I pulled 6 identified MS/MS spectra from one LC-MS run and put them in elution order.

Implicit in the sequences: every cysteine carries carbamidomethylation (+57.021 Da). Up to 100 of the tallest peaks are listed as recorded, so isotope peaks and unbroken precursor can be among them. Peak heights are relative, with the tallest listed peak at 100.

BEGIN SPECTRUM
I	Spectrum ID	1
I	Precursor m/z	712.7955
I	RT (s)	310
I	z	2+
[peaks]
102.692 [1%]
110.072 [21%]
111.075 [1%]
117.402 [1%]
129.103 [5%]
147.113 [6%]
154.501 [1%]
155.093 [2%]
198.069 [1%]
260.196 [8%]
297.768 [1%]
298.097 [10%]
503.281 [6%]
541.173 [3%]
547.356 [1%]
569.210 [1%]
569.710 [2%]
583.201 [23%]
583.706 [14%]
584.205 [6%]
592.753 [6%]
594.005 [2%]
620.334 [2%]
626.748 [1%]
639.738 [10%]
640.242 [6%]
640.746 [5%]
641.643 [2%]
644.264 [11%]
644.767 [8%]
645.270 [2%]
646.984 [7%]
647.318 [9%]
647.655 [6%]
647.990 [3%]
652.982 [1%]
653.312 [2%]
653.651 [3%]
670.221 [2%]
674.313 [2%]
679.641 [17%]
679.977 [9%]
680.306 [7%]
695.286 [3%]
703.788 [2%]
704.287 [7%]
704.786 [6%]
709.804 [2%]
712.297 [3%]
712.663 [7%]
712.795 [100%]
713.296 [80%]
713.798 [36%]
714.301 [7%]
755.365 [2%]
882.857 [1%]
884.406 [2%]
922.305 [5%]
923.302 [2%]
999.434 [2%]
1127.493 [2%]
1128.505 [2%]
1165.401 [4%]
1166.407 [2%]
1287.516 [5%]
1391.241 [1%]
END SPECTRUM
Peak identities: 712.795 (precursor++) | 713.296 (precursor++ iso1) | 713.798 (precursor++ iso2) | 583.201 (b9++) | 110.072 (imm. H) | 583.706 (b9++ iso1) | 644.264 (y10++) | 639.738 (b10++) | 298.097 (b2) | 644.767 (y10++ iso1) | 260.196 (y2) | 714.301 (precursor++ iso3) | 704.287 (precursor-NH3++) | 584.205 (b9++ iso2) | 147.113 (y1) | 640.242 (b10++ iso1) | 503.281 (y4) | 704.786 (precursor-NH3++ iso1) | 129.103 (y1-H2O) | 922.305 (b7) | 1287.516 (y10) | 640.746 (b10++ iso2) | 1165.401 (b9) | 541.173 (b4) | 1166.407 (b9 iso1) | 999.434 (y8) | 703.788 (precursor-H2O++) | 884.406 (y7) | 755.365 (y6) | 1128.505 (y9 iso1) | 645.270 (y10++ iso2) | 1127.493 (y9) | 670.221 (b5) | 923.302 (b7 iso1) | 111.075 (imm. H iso1)
ID: HCQDEHDNEIK (near certain, 99%)
Calculated mass: 1423.5786 Da
Neutral mass: 1423.576 Da

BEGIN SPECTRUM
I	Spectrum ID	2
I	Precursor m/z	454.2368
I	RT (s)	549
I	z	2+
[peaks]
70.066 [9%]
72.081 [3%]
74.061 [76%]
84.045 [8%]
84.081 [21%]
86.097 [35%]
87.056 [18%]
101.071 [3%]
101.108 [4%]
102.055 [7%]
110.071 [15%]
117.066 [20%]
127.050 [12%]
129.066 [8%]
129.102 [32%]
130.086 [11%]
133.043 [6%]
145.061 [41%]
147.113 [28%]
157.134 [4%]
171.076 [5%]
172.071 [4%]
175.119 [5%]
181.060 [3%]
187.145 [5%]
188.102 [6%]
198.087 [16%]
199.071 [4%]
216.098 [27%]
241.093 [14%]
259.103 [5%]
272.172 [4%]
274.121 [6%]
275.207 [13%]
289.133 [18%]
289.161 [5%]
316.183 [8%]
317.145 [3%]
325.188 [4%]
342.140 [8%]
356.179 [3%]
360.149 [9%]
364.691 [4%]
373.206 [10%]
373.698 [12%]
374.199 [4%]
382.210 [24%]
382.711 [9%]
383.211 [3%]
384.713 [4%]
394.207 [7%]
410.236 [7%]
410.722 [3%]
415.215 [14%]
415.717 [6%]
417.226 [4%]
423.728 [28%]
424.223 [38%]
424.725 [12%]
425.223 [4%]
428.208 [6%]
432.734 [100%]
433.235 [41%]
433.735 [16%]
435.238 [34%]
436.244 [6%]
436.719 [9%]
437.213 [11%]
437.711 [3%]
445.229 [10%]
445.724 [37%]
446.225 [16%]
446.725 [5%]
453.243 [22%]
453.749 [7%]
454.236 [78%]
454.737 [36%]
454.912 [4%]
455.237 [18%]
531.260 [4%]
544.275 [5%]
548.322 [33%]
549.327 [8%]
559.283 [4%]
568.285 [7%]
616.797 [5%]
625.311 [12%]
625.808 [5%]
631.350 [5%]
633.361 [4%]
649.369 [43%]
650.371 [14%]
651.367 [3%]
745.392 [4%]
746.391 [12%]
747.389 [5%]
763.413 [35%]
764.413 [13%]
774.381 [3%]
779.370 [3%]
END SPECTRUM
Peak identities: 454.236 (precursor++) | 74.061 (imm. T) | 649.369 (y5) | 145.061 (b1) | 445.724 (precursor-NH3++) | 454.737 (precursor++ iso1) | 86.097 (imm. L/I) | 763.413 (y6) | 435.238 (y3) | 548.322 (y4) | 129.102 (y1-H2O) | 147.113 (y1) | 216.098 (NT internal) | 382.210 (y6++) | 84.081 (imm. K-NH3) | 117.066 (a1) | 289.133 (CK internal) | 87.056 (imm. N) | 455.237 (precursor++ iso2) | 198.087 (NT-H2O internal) | 446.225 (precursor-NH3++ iso1) | 241.093 (b2-H2O) | 650.371 (y5 iso1) | 764.413 (y6 iso1) | 275.207 (y2) | 746.391 (y6-NH3) | 373.698 (y6-NH3++) | 130.086 (y1-NH3) | 445.229 (precursor-H2O++) | 373.206 (y6-H2O++) | 382.711 (y6++ iso1) | 360.149 (b3) | 342.140 (b3-H2O) | 549.327 (y4 iso1) | 316.183 (y5-H2O++) | 436.244 (y3 iso1) | 274.121 (IC internal) | 133.043 (imm. C(cam)) | 188.102 (NT-CO internal) | 446.725 (precursor-NH3++ iso2) | 259.103 (b2) | 747.389 (y6-NH3 iso1) | 101.108 (imm. K) | 374.199 (y6-NH3++ iso1) | 325.188 (y5++) | 417.226 (y3-H2O) | 383.211 (y6++ iso2)
ID: (carb)-TNTICKK (near certain, 99%)
Calculated mass: 906.4593 Da
Neutral mass: 906.459 Da

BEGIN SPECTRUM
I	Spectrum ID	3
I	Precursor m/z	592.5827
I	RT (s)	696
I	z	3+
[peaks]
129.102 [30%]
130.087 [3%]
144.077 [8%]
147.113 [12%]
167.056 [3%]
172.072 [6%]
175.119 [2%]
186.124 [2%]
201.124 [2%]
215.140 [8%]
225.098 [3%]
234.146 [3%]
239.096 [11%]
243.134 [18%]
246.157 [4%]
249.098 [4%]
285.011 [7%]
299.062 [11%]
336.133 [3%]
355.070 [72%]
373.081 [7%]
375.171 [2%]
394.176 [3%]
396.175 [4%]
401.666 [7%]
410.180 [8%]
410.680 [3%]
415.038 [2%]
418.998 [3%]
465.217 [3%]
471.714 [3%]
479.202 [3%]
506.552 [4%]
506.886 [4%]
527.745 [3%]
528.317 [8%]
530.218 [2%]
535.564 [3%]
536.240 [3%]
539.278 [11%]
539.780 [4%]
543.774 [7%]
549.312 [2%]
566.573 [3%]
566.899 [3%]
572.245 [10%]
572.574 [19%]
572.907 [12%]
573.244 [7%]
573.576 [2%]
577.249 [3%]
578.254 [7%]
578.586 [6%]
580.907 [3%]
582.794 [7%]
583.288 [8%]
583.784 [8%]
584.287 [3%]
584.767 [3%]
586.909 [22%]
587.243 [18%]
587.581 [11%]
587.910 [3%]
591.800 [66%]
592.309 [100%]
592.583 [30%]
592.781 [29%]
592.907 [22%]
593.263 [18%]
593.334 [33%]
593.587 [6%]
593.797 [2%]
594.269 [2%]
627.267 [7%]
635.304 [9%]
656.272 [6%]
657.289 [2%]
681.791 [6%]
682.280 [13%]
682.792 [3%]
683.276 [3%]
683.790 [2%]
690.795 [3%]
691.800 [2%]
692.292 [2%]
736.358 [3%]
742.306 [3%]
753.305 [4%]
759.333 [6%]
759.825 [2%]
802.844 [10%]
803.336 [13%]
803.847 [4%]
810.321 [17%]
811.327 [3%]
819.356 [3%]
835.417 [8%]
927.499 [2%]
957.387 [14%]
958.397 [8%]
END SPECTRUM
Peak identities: 129.102 (y1-H2O) | 592.583 (precursor+++) | 586.909 (precursor-NH3+++) | 587.243 (precursor-NH3+++ iso1) | 810.321 (y7) | 957.387 (y8) | 682.280 (b6) | 147.113 (y1) | 587.581 (precursor-NH3+++ iso2) | 802.844 (y14++) | 144.077 (a1) | 410.180 (b7++) | 958.397 (y8 iso1) | 401.666 (b7-NH3++) | 172.072 (b1) | 681.791 (y12-H2O++) | 759.333 (y13++) | 656.272 (b11++) | 506.886 (y13+++ iso1) | 506.552 (y13+++) | 753.305 (y6) | 410.680 (b7++ iso1) | 587.910 (precursor-NH3+++ iso3) | 811.327 (y7 iso1) | 690.795 (y12++) | 479.202 (y8++) | 130.087 (y1-NH3) | 394.176 (y3) | 465.217 (y4) | 819.356 (b7) | 234.146 (y2) | 535.564 (y14+++)
ID: (carb)-QSHQTGHFGCQACSK (near certain, 99%)
Calculated mass: 1774.7264 Da
Neutral mass: 1774.726 Da

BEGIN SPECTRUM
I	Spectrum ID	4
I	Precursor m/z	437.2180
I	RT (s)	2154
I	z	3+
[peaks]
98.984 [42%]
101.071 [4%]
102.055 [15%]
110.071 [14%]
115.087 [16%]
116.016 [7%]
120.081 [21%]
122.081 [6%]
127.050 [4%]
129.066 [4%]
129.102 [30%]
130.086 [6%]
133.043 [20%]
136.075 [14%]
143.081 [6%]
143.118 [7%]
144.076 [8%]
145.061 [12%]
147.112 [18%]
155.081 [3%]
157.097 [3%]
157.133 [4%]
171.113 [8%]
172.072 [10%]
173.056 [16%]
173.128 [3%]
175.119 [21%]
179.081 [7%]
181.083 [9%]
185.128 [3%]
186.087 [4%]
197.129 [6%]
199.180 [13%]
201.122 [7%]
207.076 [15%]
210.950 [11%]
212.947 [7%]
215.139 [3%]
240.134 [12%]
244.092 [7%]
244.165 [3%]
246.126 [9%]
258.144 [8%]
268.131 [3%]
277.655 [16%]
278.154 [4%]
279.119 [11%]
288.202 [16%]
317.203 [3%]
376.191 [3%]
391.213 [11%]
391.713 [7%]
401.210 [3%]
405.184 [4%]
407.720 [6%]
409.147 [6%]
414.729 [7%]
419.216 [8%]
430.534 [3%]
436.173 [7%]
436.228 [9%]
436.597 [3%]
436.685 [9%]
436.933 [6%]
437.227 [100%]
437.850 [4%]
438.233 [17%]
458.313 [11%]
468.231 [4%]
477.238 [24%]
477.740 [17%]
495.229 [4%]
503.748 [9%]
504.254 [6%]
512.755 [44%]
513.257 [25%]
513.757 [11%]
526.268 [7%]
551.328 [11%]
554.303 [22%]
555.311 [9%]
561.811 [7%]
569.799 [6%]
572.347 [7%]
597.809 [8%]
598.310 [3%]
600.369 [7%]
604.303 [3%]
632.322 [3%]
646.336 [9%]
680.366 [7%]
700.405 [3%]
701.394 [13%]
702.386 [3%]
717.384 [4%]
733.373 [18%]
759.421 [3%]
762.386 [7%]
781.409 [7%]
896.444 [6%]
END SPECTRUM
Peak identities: 512.755 (y9++) | 129.102 (y1-H2O) | 513.257 (y9++ iso1) | 477.238 (y8++) | 120.081 (imm. F) | 147.112 (y1) | 477.740 (y8++ iso1) | 173.056 (b2) | 102.055 (imm. E) | 145.061 (a2) | 551.328 (y4) | 391.213 (y6++) | 513.757 (y9++ iso2) | 503.748 (y9-H2O++) | 258.144 (a3) | 597.809 (y11++) | 244.092 (AGD internal) | 680.366 (y5) | 781.409 (y6) | 391.713 (y6++ iso1) | 130.086 (y1-NH3) | 504.254 (y9-H2O++ iso1) | 896.444 (y7) | 468.231 (y8-H2O++) | 598.310 (y11++ iso1) | 268.131 (b3-H2O)
ID: N(deam)GLAGDTETFRK (near certain, 99%)
Calculated mass: 1308.6310 Da
Neutral mass: 1308.632 Da

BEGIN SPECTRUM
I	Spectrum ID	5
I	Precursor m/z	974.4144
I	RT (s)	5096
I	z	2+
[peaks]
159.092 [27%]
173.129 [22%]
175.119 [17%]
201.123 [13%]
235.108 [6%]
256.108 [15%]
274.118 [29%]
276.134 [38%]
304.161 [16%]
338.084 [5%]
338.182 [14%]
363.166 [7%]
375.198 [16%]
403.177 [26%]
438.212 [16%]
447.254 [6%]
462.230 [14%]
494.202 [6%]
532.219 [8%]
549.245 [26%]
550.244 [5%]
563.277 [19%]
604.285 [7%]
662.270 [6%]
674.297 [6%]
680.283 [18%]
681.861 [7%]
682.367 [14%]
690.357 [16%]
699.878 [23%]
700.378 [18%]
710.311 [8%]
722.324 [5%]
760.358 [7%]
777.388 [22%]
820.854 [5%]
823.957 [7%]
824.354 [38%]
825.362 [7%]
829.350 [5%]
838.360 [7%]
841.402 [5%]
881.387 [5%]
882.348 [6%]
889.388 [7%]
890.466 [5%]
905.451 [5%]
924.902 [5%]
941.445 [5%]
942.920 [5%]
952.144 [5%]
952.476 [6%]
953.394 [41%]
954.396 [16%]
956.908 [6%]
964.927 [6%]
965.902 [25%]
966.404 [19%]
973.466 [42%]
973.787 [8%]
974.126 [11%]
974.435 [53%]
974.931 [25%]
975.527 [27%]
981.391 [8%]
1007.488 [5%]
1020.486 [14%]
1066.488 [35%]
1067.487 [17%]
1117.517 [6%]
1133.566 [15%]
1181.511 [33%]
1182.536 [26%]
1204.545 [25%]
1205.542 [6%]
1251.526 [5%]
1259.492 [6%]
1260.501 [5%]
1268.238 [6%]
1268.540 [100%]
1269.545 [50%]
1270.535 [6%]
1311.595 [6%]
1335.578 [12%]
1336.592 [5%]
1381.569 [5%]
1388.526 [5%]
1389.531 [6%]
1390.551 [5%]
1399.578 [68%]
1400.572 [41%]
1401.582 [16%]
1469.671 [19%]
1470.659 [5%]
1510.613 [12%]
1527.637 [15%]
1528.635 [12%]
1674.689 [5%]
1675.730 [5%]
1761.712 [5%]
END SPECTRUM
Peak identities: 1268.540 (y11) | 1399.578 (y12) | 1269.545 (y11 iso1) | 1400.572 (y12 iso1) | 953.394 (y8) | 276.134 (FQ internal) | 824.354 (y7) | 1066.488 (y9) | 1181.511 (y10) | 274.118 (b2) | 159.092 (imm. W) | 549.245 (b4) | 403.177 (b3-H2O) | 1204.545 (y11-CH4SO) | 965.902 (precursor-NH3++) | 563.277 (y5) | 966.404 (precursor-NH3++ iso1) | 680.283 (b5) | 1067.487 (y9 iso1) | 175.119 (y1) | 954.396 (y8 iso1) | 375.198 (y3) | 1401.582 (y12 iso2) | 304.161 (y2) | 256.108 (b2-H2O) | 1527.637 (y13) | 462.230 (y4) | 1335.578 (y12-CH4SO) | 1528.635 (y13 iso1) | 1510.613 (y13-NH3) | 532.219 (b4-NH3) | 710.311 (y6) | 363.166 (SFQ internal) | 825.362 (y7 iso1) | 760.358 (y7-CH4SO) | 1117.517 (y10-CH4SO) | 1205.542 (y11-CH4SO iso1) | 235.108 (SF internal) | 882.348 (b7) | 494.202 (SFQM internal) | 662.270 (b5-H2O) | 1674.689 (y14) | 1381.569 (y12-H2O) | 829.350 (y14-NH3++) | 1336.592 (y12-CH4SO iso1) | 550.244 (b4 iso1) | 1251.526 (y11-NH3)
ID: WSFQMSDLENM(ox)TSAER (near certain, 99%)
Calculated mass: 1946.8139 Da
Neutral mass: 1946.814 Da

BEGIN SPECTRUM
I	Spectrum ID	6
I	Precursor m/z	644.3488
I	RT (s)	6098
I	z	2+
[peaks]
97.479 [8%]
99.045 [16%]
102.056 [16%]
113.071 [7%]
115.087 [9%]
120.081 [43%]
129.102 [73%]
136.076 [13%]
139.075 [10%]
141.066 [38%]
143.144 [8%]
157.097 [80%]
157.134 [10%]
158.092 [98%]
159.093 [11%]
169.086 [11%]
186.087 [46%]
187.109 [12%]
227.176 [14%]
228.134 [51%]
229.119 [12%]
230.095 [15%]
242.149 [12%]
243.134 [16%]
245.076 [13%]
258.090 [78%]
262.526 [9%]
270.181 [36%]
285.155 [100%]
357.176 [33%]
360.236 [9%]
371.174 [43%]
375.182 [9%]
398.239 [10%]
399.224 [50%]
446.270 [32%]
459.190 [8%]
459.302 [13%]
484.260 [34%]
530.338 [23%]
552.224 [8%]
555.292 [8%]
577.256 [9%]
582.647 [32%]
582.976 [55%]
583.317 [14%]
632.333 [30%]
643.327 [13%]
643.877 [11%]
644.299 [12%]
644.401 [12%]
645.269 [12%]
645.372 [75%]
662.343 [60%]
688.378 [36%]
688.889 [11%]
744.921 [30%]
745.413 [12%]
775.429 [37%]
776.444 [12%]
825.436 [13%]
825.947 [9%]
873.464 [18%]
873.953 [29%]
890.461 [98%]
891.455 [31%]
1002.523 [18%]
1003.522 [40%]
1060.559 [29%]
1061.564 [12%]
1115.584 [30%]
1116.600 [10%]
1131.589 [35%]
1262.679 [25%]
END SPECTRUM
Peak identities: 285.155 (b3) | 890.461 (y8) | 158.092 (y1-NH3) | 157.097 (b1) | 129.102 (a1) | 662.343 (y6) | 228.134 (b2) | 399.224 (GLDI internal) | 775.429 (y7) | 1131.589 (y11) | 357.176 (AGLD internal) | 446.270 (y4) | 1060.559 (y10) | 1061.564 (y10 iso1) | 229.119 (LD internal) | 242.149 (AGL internal) | 398.239 (b4)
ID: (carb)-LAGLDITDASLR (near certain, 99%)
Calculated mass: 1286.6830 Da
Neutral mass: 1286.683 Da

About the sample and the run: organism=Homo sapiens. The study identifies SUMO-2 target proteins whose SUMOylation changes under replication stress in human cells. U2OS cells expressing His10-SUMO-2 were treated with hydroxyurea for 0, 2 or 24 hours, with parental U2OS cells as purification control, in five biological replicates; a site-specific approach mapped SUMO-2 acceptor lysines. Experimental condition: strain: U2OS; treatment: untreated; time: 0 h; extract: His10-SUMO-2 conjugate purification (denaturing). Digestion was done with trypsin. Precursor fragmentation: HCD.